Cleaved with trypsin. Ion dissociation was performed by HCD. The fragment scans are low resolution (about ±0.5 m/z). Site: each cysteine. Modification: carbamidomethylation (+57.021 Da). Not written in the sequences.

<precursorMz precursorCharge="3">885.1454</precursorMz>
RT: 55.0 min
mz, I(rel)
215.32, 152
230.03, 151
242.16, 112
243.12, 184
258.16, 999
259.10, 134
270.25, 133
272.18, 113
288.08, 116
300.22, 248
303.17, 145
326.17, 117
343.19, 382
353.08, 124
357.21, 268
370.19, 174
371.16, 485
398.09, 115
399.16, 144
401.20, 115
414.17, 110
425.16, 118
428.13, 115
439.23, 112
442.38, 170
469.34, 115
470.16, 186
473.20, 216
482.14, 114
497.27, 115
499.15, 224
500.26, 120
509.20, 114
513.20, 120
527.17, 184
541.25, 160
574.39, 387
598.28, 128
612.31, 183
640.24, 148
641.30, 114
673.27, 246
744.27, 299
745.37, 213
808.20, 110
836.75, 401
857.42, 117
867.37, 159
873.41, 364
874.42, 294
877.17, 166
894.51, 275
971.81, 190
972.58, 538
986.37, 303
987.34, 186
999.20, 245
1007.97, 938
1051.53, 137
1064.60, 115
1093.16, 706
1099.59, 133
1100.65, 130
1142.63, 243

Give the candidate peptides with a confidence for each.
AGEIVGIAGVDGNGQSELIEAVTGLRK (99%)

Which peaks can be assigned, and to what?
- 258.16: b3
- 1007.97: y20++
- 371.16: b4
- 836.75: y16++
- 574.39: y5
- 873.41: y8
- 986.37: y9
- 744.27: y7
- 673.27: y6
- 473.20: y4
- 971.81: y19++
- 470.16: b5
- 987.34: y9 isotope
- 527.17: b6
- 867.37: b10
- 230.03: a3
- 640.24: b7
- 303.17: y2
- 399.16: y3-NH3
- 1099.59: y10
- 353.08: b4-H2O
- 398.09: y3-H2O
- 482.14: y13+++
- 509.20: b6-H2O
- 808.20: y15++